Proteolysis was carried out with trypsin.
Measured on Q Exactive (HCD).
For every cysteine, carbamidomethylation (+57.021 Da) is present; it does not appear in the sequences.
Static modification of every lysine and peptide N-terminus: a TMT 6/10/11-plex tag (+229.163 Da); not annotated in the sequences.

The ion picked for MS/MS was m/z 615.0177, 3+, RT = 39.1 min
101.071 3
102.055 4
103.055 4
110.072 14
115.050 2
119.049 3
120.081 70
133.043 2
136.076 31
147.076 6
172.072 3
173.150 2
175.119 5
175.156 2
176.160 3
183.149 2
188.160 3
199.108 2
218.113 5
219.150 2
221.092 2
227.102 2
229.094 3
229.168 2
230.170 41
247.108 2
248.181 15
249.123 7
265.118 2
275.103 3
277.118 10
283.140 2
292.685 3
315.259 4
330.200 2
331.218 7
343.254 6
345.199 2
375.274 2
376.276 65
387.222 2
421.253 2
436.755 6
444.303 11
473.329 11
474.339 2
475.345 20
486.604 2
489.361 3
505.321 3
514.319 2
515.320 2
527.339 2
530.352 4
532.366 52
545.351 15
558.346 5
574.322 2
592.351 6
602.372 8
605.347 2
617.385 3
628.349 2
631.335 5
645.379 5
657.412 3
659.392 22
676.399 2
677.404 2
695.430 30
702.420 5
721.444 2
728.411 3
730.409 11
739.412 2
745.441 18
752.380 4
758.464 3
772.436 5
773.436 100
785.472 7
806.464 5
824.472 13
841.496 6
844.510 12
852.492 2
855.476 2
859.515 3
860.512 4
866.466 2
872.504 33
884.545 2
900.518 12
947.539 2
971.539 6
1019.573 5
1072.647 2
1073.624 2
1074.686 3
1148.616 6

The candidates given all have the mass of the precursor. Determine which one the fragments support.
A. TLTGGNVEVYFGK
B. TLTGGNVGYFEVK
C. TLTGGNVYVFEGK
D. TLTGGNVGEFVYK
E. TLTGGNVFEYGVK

E
Ion matches (b and y): 9 for A, 10 for B, 9 for C, 10 for D and 15 for E.

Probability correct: 99%
Fragment annotation: 376.276 y1, 475.345 y2, 532.366 y3, 695.430 y4, 824.472 y5, 971.539 y6, 331.218 b1, 444.303 b2, 545.351 b3, 602.372 b4, 659.392 b5, 773.436 b6, 872.504 b7, 1019.573 b8, 1148.616 b9, 806.464 y5-H2O, 527.339 b3-H2O, 855.476 b7-NH3, 745.441 a6, 844.510 a7, 115.050 internal GG, 172.072 internal GN, 221.092 internal YG, 229.094 internal GGN, 249.123 internal FE-CO, 277.118 internal FE, 102.055 imm E, 120.081 imm F, 136.076 imm Y, 230.170 whole tag